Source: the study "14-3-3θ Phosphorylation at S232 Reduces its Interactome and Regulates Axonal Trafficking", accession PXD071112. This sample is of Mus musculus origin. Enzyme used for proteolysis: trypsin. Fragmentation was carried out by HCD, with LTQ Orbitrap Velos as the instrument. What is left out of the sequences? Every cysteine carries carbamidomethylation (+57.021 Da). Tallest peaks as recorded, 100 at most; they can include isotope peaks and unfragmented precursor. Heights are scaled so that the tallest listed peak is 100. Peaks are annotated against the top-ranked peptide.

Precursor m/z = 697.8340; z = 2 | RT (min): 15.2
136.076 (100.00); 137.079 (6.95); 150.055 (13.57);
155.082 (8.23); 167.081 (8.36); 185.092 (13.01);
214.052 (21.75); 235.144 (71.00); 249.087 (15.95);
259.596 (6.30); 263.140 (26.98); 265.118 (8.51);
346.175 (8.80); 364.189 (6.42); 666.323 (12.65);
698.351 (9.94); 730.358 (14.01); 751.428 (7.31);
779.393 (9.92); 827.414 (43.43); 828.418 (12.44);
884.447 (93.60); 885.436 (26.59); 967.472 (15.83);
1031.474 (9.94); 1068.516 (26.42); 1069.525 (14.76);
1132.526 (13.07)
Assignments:
730.358,y_6
827.414,y_7 +P
884.447,y_8 +G
1031.474,y_9 +M[Oxidation]
1132.526,y_10 +T
263.140,b_2 +VY
364.189,b_3 +T
346.175,b_3-H2O
698.351,b_7-CH4SO
235.144,a_2
155.082,int. GP
265.118,int. YT
136.076,Imm-Y
137.079,Imm-Y isotope
828.418,y_7 isotope
Suggested sequence: VYTM[Oxidation]GPPREELS
Confidence in the match: favoured
Neutral mass: 1393.653 Da